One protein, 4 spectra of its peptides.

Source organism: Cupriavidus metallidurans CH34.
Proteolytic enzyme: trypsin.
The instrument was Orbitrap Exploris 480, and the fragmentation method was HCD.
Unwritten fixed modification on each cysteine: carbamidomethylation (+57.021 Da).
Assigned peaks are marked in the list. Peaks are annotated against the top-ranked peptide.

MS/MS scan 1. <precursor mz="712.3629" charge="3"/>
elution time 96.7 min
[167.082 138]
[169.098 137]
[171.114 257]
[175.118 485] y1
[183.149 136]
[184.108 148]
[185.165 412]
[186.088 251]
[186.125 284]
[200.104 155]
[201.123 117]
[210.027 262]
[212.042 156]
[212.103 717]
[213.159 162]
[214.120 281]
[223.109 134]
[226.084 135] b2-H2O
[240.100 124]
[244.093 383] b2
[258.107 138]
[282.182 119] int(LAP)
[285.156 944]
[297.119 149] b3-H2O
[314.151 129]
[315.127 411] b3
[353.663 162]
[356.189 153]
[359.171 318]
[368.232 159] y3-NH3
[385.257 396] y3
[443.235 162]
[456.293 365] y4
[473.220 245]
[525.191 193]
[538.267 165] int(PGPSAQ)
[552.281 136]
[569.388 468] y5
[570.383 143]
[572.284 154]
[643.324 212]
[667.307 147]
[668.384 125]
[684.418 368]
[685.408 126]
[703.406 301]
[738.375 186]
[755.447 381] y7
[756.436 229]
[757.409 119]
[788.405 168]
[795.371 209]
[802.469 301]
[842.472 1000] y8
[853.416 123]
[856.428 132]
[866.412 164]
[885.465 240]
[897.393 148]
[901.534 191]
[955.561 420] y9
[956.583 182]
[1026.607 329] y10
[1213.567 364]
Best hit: QDAPGPSAQEQALSADLAPLR (confidence 99%)

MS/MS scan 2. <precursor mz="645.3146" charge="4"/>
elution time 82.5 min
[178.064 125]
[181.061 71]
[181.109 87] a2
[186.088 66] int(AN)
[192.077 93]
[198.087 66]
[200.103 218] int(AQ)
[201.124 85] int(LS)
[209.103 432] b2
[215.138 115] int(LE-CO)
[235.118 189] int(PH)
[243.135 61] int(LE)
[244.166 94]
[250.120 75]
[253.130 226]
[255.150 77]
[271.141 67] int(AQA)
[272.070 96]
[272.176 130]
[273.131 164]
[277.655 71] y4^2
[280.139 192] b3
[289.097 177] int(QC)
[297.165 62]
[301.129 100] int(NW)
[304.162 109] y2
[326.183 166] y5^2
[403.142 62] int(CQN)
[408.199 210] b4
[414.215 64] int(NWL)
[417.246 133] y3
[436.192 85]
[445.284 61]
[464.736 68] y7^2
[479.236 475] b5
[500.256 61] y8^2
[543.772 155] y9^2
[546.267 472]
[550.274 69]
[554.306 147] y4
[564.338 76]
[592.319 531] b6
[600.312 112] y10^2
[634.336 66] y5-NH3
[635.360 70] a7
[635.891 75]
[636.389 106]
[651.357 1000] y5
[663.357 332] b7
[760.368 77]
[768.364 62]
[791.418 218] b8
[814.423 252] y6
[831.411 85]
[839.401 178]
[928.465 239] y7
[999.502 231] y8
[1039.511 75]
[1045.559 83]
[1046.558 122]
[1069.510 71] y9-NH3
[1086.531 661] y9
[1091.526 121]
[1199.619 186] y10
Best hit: AHAQALAQCQNWLSANYPHLER (confidence 99%)

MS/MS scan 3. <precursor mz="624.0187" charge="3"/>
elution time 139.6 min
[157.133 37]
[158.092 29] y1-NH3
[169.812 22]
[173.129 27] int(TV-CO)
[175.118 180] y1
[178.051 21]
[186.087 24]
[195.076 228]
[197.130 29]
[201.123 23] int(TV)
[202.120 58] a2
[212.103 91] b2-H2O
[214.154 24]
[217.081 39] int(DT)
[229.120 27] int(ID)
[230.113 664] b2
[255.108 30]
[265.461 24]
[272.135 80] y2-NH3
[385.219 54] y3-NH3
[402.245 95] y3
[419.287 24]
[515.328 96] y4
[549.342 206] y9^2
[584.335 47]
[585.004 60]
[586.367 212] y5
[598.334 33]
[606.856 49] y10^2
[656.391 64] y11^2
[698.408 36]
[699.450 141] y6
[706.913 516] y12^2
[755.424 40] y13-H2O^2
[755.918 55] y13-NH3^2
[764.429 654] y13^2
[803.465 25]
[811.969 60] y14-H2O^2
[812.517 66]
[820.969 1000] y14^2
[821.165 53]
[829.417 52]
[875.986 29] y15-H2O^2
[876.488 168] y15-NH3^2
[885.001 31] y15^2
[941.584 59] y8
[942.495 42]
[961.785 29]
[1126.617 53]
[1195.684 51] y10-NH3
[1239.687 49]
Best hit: TQIDTVDRELLALLNR (confidence 99%)

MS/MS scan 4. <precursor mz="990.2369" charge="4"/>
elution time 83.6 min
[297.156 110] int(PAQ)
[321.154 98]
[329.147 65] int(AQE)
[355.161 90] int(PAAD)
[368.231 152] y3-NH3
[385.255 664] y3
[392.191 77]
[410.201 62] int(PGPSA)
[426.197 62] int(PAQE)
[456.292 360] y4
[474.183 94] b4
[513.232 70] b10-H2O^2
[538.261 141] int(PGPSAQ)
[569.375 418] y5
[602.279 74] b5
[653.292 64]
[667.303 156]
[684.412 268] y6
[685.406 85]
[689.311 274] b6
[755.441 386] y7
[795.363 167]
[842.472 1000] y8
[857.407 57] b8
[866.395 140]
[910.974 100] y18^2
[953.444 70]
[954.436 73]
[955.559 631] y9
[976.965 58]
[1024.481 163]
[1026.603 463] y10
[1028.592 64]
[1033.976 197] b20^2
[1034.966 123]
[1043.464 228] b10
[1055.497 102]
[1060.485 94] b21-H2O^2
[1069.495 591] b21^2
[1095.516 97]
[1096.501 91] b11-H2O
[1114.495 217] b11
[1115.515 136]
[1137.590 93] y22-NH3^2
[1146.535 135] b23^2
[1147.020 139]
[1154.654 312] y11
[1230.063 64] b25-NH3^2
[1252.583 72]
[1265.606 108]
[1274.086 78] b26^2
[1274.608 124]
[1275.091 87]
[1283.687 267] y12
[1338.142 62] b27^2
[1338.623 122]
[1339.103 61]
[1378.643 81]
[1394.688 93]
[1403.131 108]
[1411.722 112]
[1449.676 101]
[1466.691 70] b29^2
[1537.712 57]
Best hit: TEQDKSPAADAPAQEAGRQDAPGPSAQEQALSADLAPLR (confidence 99%)

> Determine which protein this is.
Bifunctional chorismate mutase/prephenate dehydratase (pheA, Q1LQH4).

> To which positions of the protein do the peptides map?
TEQDKSPAADAPAQEAGRQDAPGPSAQEQALSADLAPLR (2-40), QDAPGPSAQEQALSADLAPLR (20-40), TQIDTVDRELLALLNR (41-56), AHAQALAQCQNWLSANYPHLER (219-240).

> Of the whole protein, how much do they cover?
covered=77; length=387 residues; coverage=20%